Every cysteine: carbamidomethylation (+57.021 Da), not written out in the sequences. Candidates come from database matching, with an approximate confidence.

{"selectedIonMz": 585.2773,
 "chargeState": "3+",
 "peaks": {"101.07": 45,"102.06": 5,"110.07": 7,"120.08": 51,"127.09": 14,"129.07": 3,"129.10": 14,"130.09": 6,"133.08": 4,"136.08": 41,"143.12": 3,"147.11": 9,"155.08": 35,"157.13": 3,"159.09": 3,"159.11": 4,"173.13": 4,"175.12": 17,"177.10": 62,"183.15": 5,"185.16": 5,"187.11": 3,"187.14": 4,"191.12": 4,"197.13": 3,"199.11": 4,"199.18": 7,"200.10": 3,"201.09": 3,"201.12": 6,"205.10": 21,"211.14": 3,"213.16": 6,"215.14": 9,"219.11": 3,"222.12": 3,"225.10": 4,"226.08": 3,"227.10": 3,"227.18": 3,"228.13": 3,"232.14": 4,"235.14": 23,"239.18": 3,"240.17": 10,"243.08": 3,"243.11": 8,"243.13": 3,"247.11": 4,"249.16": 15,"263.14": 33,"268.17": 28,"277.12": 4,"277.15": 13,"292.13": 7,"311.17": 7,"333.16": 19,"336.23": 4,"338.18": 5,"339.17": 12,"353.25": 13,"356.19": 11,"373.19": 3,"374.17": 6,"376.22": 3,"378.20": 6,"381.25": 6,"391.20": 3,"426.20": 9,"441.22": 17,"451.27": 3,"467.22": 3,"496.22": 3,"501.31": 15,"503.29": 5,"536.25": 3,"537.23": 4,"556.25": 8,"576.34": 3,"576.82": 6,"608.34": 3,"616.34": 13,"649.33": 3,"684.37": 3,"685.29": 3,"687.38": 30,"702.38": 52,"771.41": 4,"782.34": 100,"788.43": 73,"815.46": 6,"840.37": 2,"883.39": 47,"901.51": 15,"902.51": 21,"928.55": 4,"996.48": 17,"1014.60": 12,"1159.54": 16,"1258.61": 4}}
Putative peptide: GFQYVYLTPEDHER
Confidence: 99%
Could also be: none in contention
Chemical formula: C80H112N20O25; Calculated monoisotopic mass: 1752.8107 Da; Explained intensity: 42%; Measured neutral mass: 1752.810 Da
Assigned peaks: 101.07 -> imm Q; 102.06 -> imm E; 110.07 -> imm H; 120.08 -> imm F; 136.08 -> imm Y; 175.12 -> y1; 177.10 -> a2; 205.10 -> b2; 333.16 -> b3; 376.22 -> internal-VYL; 378.20 -> internal-YLT; 391.20 -> internal-QYV; 426.20 -> internal-YVY; 441.22 -> y3; 496.22 -> b4; 556.25 -> y4; 685.29 -> y5; 782.34 -> y6; 883.39 -> y7; 996.48 -> y8; 1159.54 -> y9; 1258.61 -> y10

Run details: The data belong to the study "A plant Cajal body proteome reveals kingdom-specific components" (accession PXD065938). Species of origin: Nicotiana benthamiana. The sample: material: leaf; extract: streptavidin-enriched biotinylated proteins; treatment: biotin labelling; method: Q Exactive HF, top7; pooled peak list. The digest was prepared with trypsin. Where isotope peaks gave a fragment's charge, it was converted to its singly charged m/z.